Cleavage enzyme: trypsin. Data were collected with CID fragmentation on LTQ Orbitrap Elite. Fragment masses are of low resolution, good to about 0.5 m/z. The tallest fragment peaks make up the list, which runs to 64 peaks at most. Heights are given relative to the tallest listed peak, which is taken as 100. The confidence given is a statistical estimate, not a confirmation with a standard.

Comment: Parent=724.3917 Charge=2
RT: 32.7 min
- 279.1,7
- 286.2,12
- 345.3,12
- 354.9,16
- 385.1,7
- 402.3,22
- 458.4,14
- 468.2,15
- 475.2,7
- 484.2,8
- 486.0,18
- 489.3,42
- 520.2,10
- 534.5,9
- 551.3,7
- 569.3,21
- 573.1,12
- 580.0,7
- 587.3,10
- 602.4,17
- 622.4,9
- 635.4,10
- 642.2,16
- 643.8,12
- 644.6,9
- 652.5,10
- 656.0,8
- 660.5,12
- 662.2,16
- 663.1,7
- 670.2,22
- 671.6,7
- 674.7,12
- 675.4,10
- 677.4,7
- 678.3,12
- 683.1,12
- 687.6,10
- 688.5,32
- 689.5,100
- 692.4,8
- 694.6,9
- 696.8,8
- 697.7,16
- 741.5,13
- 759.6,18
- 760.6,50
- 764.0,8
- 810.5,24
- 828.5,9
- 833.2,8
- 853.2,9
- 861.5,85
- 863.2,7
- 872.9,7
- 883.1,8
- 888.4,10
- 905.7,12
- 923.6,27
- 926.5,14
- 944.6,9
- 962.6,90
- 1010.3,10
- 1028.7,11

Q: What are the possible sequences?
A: LGDSLTTASLSGAVR, very high, 99%

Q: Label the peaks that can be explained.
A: 345.3 is y3, 402.3 is y4, 489.3 is y5, 602.4 is y6, 689.5 is y7, 760.6 is y8, 861.5 is y9, 962.6 is y10, 286.2 is b3, 587.3 is b6, 688.5 is b7, 944.6 is y10-18, 468.2 is b5-18, 569.3 is b6-18, 741.5 is b8-18, 828.5 is b9-18

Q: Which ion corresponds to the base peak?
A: The peak at m/z 689.5 comes from y7, that is, the last 7 residues (SLSGAVR), charge 1+.

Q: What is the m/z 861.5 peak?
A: What appears at m/z 861.5 is y9, namely the last 9 residues (TASLSGAVR), charge 1+.

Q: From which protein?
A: Bacterial surface antigen (D15) domain-containing protein (MXAN_6040, Q1CZJ8, Myxococcus xanthus), residues 427 to 441.